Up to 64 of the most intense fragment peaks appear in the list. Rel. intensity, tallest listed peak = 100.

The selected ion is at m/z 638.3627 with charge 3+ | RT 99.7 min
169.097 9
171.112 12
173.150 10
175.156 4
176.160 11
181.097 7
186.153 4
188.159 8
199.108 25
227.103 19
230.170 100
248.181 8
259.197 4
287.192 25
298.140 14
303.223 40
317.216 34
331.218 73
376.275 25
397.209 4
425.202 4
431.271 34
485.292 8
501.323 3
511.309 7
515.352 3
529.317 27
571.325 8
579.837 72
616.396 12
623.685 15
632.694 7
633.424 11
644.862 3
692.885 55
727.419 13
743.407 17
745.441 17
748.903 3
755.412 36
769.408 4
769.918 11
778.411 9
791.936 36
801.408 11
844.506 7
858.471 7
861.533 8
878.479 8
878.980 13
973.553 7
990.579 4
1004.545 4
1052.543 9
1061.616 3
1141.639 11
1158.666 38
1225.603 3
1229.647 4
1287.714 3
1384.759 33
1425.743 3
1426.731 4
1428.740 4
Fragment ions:
| m/z | ion |
|---|---|
| 376.275 | y1 +K[+229.1629] |
| 633.424 | y3 +TR |
| 317.216 | y3^2 |
| 861.533 | y5 +VE |
| 431.271 | y5^2 |
| 990.579 | y6 +E |
| 1061.616 | y7 +A |
| 1158.666 | y8 +P |
| 579.837 | y8^2 |
| 1287.714 | y9 +E |
| 1384.759 | y10 +P |
| 692.885 | y10^2 |
| 743.407 | y11^2 +T |
| 791.936 | y12^2 +P |
| 331.218 | b1 +[+229.1629]-T |
| 529.317 | b3 +PT |
| 755.412 | b5 +PE |
| 1052.543 | b8 +PAE |
| 769.408 | b12^2 |
| 515.352 | y2-17 |
| 616.396 | y3-17 |
| 745.441 | y4-17 |
| 844.506 | y5-17 |
| 973.553 | y6-17 |
| 1141.639 | y8-17 |
| 571.325 | y8-17^2 |
| 511.309 | b3-18 |
| 303.223 | a1 |
| 501.323 | a3 |
| 727.419 | a5 |
| 169.097 | int PA |
| 171.112 | int PT-28 |
| 181.097 | int PT-18 |
| 199.108 | int PT |
| 227.103 | int PE |
| 298.140 | int EPA |
| 397.209 | int PAEV |
| 425.202 | int PTPE |
| 230.170 | tag ion |
Candidate sequences: {"[+229.1629]-TPTPEPAEVETRK[+229.1629]": "99%"}
Modifications: a TMT 6/10/11-plex tag on the N-terminus and a TMT 6/10/11-plex tag on K13; Elemental formula: C78[13C]8H143N19[15N]2O27; Explained intensity: 82%; Protein match: Nuclear receptor-binding protein (NRBP1, Q9UHY1); Location: 431-443; Organism: Homo sapiens; Neutral mass: 1912.066 Da

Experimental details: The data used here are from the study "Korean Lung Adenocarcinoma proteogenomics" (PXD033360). Taxon: Homo sapiens. Experimental condition: material: lung tissue; clinical group: never-smoker lung adenocarcinoma without EGFR or ALK alteration; extract: tryptic peptides, high-pH reversed-phase fraction, global proteome; fraction: 1. Proteins were subjected to digestion with trypsin. Acquisition: HCD on Q Exactive.